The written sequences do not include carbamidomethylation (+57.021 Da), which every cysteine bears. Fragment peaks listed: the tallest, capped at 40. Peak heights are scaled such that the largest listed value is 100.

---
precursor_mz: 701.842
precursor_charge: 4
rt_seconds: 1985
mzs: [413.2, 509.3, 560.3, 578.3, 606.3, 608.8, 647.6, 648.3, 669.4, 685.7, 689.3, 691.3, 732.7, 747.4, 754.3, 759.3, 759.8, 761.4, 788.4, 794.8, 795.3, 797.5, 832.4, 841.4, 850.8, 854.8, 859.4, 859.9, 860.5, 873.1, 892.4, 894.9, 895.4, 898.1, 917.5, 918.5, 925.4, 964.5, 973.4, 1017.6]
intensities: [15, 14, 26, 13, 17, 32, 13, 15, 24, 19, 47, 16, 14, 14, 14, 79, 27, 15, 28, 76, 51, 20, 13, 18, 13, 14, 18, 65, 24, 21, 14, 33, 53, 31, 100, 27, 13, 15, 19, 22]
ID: LGLADKYVGVAEANGEEYHVEAQEGR
Assignment confidence: 99%
Mods: none
Elemental formula: C121H186N34O43
Calculated monoisotopic mass: 2803.3413 Da
Share of listed intensity explained: 60%
Bonds covered: 13 of 25
From protein: 60S large subunit ribosomal protein uL18 (A0A7L5NT06)
Matched peaks:
560.3  y5
608.8  b12^2
689.3  y6
759.3  y13^2
761.4  b7
788.4  y7
794.8  y14^2
832.4  a8
841.4  y23^3
859.9  y15^2
860.5  b8
895.4  y16^2
898.1  y25^3
917.5  b9
918.5  b9 13C
925.4  y8
973.4  y18^2

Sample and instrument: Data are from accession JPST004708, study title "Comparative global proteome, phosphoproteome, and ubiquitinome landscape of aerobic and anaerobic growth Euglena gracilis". The sample under study is from Euglena gracilis. Sample conditions: strain: NIES-48; material: cells; treatment: aerobic; medium: nitrogen-free modified Cramer-Myers medium pH 3.5; extract: K-epsilon-GG ubiquitin remnant peptide enrichment; method: timsTOF HT, 60 min gradient, DDA. Digestion enzyme: trypsin. Expect fragment mass errors of up to 0.5 m/z.